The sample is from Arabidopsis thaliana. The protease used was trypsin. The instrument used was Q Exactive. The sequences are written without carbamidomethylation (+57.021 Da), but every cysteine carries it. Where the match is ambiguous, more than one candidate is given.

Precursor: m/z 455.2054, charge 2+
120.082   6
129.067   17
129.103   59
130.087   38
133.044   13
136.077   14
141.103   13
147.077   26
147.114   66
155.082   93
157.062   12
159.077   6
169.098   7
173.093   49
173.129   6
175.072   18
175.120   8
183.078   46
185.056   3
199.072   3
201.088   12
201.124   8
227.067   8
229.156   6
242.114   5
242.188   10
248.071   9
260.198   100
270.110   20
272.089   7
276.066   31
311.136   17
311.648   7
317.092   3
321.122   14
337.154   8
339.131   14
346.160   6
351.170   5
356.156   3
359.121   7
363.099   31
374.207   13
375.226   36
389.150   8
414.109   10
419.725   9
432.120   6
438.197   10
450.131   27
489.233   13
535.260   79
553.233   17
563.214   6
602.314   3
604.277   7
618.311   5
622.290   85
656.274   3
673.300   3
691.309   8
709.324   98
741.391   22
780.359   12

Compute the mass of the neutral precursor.
Subtract 1.00728 from the m/z and multiply the result by 2: 908.396 Da.

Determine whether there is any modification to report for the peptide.
The answer is no.

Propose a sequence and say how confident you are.
EASSCDLK 0.99

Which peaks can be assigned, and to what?
y1-H2O at 129.103, y1-NH3 at 130.087, immonium C(cam) at 133.044, int(SS-CO) at 147.077, y1 at 147.114, int(SS-H2O) at 157.062, int(AS) at 159.077, a2 at 173.093, int(SS) at 175.072, b2-H2O at 183.078, b2 at 201.088, y2-H2O at 242.188, int(SC) at 248.071, y2 at 260.198, b3-H2O at 270.110, int(CD) at 276.066, y5++ at 311.648, y6-H2O++ at 346.160, int(SCD) at 363.099, y3 at 375.226, int(CDL) at 389.150, int(SSCD) at 450.131, y4 at 535.260, y5-H2O at 604.277, y5 at 622.290, y6-H2O at 691.309, y6 at 709.324, y7 at 780.359

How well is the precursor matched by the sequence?
Since the calculated m/z is 455.2028, the error works out to +5.8 ppm.

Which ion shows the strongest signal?
Assignment for m/z 260.198: y2, i.e. the last 2 residues (LK), charge 1+.

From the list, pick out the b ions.
b2.

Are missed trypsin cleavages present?
No missed cleavages.